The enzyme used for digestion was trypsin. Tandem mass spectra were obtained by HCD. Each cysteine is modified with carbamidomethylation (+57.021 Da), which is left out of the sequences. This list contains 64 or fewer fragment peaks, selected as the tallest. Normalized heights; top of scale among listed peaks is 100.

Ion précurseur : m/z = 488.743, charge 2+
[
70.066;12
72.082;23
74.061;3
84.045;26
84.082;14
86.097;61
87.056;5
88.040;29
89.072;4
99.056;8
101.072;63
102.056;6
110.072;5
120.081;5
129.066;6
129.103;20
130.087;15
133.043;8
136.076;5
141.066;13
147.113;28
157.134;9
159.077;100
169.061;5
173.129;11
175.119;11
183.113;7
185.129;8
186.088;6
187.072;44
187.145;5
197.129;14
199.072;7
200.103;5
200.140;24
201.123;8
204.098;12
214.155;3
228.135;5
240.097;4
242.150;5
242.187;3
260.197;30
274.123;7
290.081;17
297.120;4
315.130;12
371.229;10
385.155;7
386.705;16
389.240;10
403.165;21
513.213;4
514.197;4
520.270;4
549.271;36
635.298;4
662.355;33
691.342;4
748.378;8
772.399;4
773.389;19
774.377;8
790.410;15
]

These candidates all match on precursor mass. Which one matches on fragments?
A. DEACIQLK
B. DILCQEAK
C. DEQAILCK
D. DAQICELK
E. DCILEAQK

D, that is, DAQICELK. Ion types: b and y; matched: 2 for A, 2 for B, 1 for C, 8 for D and 1 for E.

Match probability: 0.99
Fragment ions:
  84.045 imm E-H2O
  84.082 imm K-NH3
  86.097 imm L/I
  88.040 a1
  101.072 imm Q
  102.056 imm E
  129.103 y1-H2O
  130.087 y1-NH3
  133.043 imm C(cam)
  147.113 y1
  159.077 a2
  169.061 b2-H2O
  187.072 b2
  200.103 int. AQ
  214.155 int. QI-CO
  242.150 int. QI
  242.187 y2-H2O
  260.197 y2
  274.123 int. IC
  290.081 int. CE
  297.120 b3-H2O
  315.130 b3
  371.229 y3-H2O
  385.155 int. ICE-H2O
  386.705 y6-H2O++
  389.240 y3
  403.165 int. ICE
  549.271 y4
  662.355 y5
  772.399 y6-H2O
  773.389 y6-NH3
  790.410 y6